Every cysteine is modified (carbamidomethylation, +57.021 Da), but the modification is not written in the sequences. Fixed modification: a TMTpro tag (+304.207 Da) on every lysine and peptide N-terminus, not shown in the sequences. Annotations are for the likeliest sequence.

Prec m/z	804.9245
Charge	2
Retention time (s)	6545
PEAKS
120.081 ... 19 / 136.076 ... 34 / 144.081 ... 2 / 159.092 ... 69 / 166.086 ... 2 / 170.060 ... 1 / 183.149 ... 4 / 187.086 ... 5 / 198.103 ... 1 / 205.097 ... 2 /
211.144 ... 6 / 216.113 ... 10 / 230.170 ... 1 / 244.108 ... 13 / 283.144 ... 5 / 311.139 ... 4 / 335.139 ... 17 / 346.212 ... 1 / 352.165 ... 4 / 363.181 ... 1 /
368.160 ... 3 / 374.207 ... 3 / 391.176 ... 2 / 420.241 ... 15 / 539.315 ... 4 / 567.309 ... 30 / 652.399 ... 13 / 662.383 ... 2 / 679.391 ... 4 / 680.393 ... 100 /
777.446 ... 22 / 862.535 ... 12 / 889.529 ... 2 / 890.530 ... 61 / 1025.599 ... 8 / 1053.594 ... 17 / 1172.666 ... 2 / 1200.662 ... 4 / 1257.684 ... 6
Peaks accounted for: 166.086 y1 +F; 352.165 y2 +W; 420.241 b1 +D; 567.309 b2 +F; 680.393 b3 +L; 777.446 b4 +P; 890.530 b5 +L; 1053.594 b6 +Y; 1200.662 b7 +F; 1257.684 b8 +G; 391.176 y3-H2O; 662.383 b3-H2O; 539.315 a2; 652.399 a3; 862.535 a5; 1025.599 a6; 1172.666 a7; 183.149 internal LP-CO; 205.097 internal FG; 211.144 internal LP; 216.113 internal GW-CO; 244.108 internal GW; 283.144 internal YF-CO; 311.139 internal YF; 368.160 internal YFG; 374.207 internal PLY; 120.081 F immonium; 136.076 Y immonium; 159.092 W immonium
Top hit: DFLPLYFGWF, 0.99
Theoretical neutral mass: 1607.8349 Da | Error: -0.3 ppm | Share of listed intensity explained: 93% | Backbone bonds with an ion: 9 of 9 | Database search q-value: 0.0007 | Precursor neutral mass: 1607.834 Da | Cleavage: one end was not made by the enzyme | Residues whose order the peaks leave open: none

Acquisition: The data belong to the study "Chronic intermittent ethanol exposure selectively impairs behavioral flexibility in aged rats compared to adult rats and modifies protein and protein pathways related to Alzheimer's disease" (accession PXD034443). organism=Rattus norvegicus. Experimental condition: material: hippocampus; time: young adult (8 weeks old at start); tmt mix: ethanol gavage and water gavage rats; fraction: 20. The sample was digested using trypsin. Measurements were performed with Q Exactive HF as the instrument.